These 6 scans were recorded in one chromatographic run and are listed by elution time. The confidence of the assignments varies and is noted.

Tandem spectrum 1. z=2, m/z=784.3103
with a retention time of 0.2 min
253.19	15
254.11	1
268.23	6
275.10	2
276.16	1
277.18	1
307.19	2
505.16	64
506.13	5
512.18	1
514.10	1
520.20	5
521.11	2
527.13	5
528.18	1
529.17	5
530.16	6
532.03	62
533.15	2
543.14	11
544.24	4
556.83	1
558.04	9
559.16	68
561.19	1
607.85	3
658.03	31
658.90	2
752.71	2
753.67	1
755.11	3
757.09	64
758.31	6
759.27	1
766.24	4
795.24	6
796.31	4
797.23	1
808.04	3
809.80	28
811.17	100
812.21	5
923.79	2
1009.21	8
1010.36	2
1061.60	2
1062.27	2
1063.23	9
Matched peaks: no assignments
Candidate sequences: unassigned

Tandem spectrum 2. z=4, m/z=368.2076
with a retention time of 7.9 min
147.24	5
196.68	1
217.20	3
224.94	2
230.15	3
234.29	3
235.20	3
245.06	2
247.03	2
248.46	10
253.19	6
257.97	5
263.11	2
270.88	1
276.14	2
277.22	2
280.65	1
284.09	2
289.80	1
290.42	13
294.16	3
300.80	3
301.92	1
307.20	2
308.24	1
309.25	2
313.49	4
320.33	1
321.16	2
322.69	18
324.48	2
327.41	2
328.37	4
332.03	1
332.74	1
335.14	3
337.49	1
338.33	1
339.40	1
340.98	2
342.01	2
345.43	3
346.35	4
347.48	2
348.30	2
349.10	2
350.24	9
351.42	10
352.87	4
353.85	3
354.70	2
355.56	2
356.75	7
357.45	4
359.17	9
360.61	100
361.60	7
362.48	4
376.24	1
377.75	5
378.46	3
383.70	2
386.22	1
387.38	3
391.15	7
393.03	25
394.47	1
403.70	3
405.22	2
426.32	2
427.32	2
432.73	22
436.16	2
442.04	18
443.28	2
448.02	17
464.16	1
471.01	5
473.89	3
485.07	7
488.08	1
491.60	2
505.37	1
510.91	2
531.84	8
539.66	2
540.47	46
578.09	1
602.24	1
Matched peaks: no assignments
Candidate sequences: unassigned

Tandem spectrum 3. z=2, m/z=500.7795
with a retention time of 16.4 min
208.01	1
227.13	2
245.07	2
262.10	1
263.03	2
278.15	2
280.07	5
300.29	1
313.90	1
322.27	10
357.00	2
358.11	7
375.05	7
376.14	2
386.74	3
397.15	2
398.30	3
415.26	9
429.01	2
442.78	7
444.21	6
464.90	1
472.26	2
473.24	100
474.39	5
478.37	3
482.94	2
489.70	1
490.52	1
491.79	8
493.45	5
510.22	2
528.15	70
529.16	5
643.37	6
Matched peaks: 322.27 y(4)^2, 358.11 b(3), 415.26 b(4), 444.21 y(6)^2, 473.24 y(2), 474.39 y(2) iso1, 491.79 prec-H2O^2, 510.22 b(5)-H2O, 528.15 b(5), 529.16 b(5) iso1, 643.37 y(4)
Candidate sequences:
- (ac)-AEDGLPK(tmt): 0.70

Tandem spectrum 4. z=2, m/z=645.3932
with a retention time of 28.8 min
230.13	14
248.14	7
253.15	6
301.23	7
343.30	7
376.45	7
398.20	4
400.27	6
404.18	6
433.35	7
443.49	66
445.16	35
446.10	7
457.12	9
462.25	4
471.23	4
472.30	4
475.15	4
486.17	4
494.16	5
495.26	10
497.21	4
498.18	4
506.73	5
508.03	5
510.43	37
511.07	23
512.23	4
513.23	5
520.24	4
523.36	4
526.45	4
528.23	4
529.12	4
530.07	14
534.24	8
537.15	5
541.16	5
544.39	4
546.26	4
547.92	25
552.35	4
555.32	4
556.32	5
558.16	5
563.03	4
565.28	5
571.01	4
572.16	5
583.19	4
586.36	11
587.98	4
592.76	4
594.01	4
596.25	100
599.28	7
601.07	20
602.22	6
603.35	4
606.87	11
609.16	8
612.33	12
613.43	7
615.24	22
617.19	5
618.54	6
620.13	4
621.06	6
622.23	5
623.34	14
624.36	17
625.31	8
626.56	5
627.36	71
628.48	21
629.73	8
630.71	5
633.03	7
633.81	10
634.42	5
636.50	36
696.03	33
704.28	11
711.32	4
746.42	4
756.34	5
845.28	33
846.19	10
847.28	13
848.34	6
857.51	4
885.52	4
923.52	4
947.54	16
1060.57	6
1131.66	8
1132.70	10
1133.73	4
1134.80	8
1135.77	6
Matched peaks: 343.30 b(1), 433.35 y(2), 457.12 b(2), 534.24 y(3), 586.36 b(3), 636.50 prec-H2O^2, 704.28 y(4), 756.34 b(4), 857.51 b(5), 947.54 y(6)
Candidate sequences:
- (tmt)-INEK(ac)TGK(tmt): 0.50

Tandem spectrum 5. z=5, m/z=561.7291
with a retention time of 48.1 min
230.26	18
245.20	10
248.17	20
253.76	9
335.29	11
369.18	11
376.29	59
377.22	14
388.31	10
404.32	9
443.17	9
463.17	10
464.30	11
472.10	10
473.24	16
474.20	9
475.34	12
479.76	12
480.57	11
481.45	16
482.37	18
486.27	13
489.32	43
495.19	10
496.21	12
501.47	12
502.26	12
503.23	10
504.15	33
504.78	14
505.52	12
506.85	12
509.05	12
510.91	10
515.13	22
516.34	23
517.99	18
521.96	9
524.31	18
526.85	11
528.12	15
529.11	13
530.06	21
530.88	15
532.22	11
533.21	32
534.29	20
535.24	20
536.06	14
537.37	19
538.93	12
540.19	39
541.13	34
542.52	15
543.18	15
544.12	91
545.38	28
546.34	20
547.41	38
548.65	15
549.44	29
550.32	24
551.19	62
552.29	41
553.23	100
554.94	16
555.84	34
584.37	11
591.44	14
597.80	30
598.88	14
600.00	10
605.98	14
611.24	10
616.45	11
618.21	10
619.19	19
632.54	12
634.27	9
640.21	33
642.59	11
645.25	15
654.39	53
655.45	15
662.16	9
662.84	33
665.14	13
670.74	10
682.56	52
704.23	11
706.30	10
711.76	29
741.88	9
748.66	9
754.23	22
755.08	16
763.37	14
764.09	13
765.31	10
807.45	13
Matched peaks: no assignments
Candidate sequences: no reliable match

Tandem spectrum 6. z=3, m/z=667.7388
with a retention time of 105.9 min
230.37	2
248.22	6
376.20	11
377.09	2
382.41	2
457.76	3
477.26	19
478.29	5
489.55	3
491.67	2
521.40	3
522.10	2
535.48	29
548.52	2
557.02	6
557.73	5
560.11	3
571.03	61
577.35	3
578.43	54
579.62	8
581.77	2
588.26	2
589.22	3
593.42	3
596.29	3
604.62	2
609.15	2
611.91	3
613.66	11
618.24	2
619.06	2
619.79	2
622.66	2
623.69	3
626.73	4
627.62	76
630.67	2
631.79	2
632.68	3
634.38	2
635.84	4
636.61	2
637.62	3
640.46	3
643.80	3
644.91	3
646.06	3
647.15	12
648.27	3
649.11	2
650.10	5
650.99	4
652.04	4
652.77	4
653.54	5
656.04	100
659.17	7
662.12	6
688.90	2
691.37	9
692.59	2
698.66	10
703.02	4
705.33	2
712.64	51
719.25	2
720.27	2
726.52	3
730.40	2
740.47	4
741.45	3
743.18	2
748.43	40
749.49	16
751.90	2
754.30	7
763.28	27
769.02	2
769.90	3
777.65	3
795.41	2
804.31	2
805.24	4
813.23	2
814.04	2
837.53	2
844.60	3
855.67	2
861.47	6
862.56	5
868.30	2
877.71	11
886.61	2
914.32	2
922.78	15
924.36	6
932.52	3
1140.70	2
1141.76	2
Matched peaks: no assignments
Candidate sequences: no reliable match

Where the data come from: Species sampled: Homo sapiens. Sample conditions: material: cells; health: high grade serous ovarian cancer; extract: acetyl-lysine peptide enrichment (acetylome); multiplexed conditions: cell line pairs (platinum-sensitive and resistant), carboplatin 8 h, 24 h or vehicle, plus bridge channel. Digest: trypsin. Tandem mass spectra were obtained on Orbitrap Fusion by means of CID fragmentation. The fragment scans are low resolution (about ±0.5 m/z).